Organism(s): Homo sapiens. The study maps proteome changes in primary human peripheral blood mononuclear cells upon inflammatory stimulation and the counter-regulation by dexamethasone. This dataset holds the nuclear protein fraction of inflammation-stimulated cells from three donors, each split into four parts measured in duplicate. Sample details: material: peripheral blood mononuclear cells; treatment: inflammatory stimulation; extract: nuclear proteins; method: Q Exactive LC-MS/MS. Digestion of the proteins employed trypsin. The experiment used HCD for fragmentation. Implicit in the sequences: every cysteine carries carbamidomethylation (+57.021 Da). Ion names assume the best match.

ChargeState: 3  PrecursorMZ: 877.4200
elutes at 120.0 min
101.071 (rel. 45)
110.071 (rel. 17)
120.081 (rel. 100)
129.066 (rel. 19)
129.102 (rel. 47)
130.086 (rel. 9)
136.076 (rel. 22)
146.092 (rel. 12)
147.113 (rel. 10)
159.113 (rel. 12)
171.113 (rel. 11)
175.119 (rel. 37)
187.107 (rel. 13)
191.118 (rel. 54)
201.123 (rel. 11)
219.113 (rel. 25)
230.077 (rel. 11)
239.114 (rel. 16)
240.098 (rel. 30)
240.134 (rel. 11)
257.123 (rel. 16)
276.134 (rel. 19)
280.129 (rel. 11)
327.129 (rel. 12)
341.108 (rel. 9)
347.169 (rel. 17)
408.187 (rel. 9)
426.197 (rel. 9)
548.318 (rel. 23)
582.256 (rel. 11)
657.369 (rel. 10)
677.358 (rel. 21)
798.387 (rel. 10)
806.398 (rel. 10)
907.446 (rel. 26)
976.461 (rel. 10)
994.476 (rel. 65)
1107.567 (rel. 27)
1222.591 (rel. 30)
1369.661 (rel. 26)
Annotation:
120.081: imm(F)
994.476: y(9)
191.118: a(2)
101.071: imm(Q)
175.119: y(1)
1222.591: y(11)
1107.567: y(10)
907.446: y(8)
1369.661: y(12)
219.113: b(2)
548.318: y(5)
677.358: y(6)
276.134: internal FQ
347.169: b(3)
257.123: internal QQ
187.107: internal SV
159.113: internal SV-CO
201.123: internal IS
230.077: internal DN
806.398: y(7)
976.461: y(9)-H2O
Best candidate: AFQQSVEQDNLFDISTEEGSTKR picked at isotope +1 (prob. 90%)
Modified residues: none
Theoretical neutral mass: 2628.2304 Da
Source protein: Protein RRP5 homolog (PDCD11, Q14690)
Organism: Homo sapiens
Measured neutral mass: 2629.238 Da (M+1 peak)
Stretches of unproven order: A1-F2, Q4-L11, G19-K22